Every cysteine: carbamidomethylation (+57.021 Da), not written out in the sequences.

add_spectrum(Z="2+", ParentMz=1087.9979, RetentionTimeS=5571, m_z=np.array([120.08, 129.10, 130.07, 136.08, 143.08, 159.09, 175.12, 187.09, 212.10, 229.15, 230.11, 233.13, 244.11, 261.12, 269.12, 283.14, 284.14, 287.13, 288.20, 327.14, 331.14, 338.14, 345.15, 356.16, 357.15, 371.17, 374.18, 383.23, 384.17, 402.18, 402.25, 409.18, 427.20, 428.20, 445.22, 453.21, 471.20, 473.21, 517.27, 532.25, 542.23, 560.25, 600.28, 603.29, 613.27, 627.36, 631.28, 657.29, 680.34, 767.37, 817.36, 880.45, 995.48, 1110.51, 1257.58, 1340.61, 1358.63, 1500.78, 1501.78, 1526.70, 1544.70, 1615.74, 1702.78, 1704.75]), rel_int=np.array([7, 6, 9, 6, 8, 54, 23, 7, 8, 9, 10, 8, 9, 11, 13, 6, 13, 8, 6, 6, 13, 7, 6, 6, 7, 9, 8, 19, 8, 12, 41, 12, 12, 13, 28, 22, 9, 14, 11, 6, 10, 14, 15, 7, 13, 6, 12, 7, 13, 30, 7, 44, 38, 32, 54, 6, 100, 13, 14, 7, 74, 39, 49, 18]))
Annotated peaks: 175.12 [y1]; 288.20 [y2]; 402.25 [y3]; 517.27 [y4]; 680.34 [y5]; 767.37 [y6]; 880.45 [y7]; 995.48 [y8]; 1110.51 [y9]; 1257.58 [y10]; 1358.63 [y11]; 1544.70 [y12]; 1615.74 [y13]; 1702.78 [y14]; 143.08 [b2]; 230.11 [b3]; 287.13 [b4]; 473.21 [b5]; 560.25 [b6]; 631.28 [b7]; 817.36 [b8]; 1340.61 [y11-H2O]; 1526.70 [y12-H2O]; 212.10 [b3-H2O]; 269.12 [b4-H2O]; 542.23 [b6-H2O]; 613.27 [b7-H2O]; 445.22 [a5]; 532.25 [a6]; 603.29 [a7]; 244.11 [int GW]; 327.14 [int WSA-H2O]; 331.14 [int SGW]; 345.15 [int WSA]; 402.18 [int ASGW]; 120.08 [immonium F]; 136.08 [immonium Y]; 159.09 [immonium W]
Peptide candidates:
* AASGWSAWTFDDLSYDNLR (very high)
Modified residues: none
Formula: C98H135N25O32
Calculated mass: 2173.9705 Da
Precursor mass error: +4.9 ppm
Measured neutral mass: 2173.981 Da

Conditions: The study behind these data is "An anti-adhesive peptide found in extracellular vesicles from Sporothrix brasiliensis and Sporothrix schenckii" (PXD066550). Source species: Sporothrix sp. Extracellular vesicles were isolated from two sporotrichosis agents, Sporothrix brasiliensis and Sporothrix schenckii, grown on solid medium, and their protein cargo was characterised by label-free proteomics to find shared and species-specific components. Three biological replicates per species were run, mostly in technical duplicate. Proteins were subjected to digestion with trypsin. These are HCD spectra acquired on Orbitrap Exploris 480.